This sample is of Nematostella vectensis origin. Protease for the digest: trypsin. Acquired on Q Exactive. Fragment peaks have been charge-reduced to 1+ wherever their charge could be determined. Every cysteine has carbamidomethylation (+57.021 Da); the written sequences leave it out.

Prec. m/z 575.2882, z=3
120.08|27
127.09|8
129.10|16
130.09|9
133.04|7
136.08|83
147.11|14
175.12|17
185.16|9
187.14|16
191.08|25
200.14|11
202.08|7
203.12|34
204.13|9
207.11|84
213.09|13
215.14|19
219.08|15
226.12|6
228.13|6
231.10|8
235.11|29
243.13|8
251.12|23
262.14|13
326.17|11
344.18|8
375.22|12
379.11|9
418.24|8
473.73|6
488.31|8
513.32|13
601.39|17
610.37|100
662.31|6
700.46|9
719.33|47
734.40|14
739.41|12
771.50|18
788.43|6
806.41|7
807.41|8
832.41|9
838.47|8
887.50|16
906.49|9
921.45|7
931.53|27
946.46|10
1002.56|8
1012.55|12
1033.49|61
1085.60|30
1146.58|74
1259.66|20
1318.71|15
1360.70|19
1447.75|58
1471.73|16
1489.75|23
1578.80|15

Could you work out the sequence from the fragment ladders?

A neutral mass of 1722.843 Da follows from the precursor at m/z 575.2882 with charge 3+.

Start at 19.018 (water plus a proton) and follow the y series from the C-terminus:
y1 175.12: +156.10 = R
y3 418.24: +243.12 = a gap that fits D + K, or G + W, or R + S (order open)
y5 662.31: +244.07 = a gap that fits D + E, or M(+15.99) + P (order open)
y6 719.33: +57.02 = G
y7 832.41: +113.08 = L/I
y8 946.46: +114.05 = N
y9 1033.49: +87.03 = S
y10 1146.58: +113.09 = L/I
y11 1259.66: +113.08 = L/I
y12 1360.70: +101.04 = T
y13 1489.75: +129.05 = E
From the last y ion to the whole peptide (MH+): 234.10 = a gap that fits A + Y, or F + S, or H + P (order open)

Partial sequence: [234.10 Da]ETLLSNLG[244.07 Da][243.12 Da]R. L is written for L/I.

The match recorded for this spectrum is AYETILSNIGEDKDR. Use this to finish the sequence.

AY weighs 234.100, for the gap of 234.10.
ED weighs 244.070, for the gap of 244.07.
KD weighs 243.122, for the gap of 243.12.
Calculated mass 1722.842 Da; observed 1722.843 Da.

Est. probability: 99%
Ions assigned:
- a2, 207.11
- imm Y, 136.08
- y10, 1146.58
- y9, 1033.49
- y6, 719.33
- b2, 235.11
- y13, 1489.75
- y11, 1259.66
- y12, 1360.70
- TI internal, 215.14
- y1, 175.12
- y13-H2O, 1471.73
- TI-CO internal, 187.14
- ET-H2O internal, 213.09
- ETI-H2O internal, 326.17
- NI-CO internal, 200.14
- y8, 946.46
- y7, 832.41
- ET internal, 231.10
- ETI internal, 344.18
- y3, 418.24
- SN internal, 202.08
- NI internal, 228.13
- y8++, 473.73
- y5, 662.31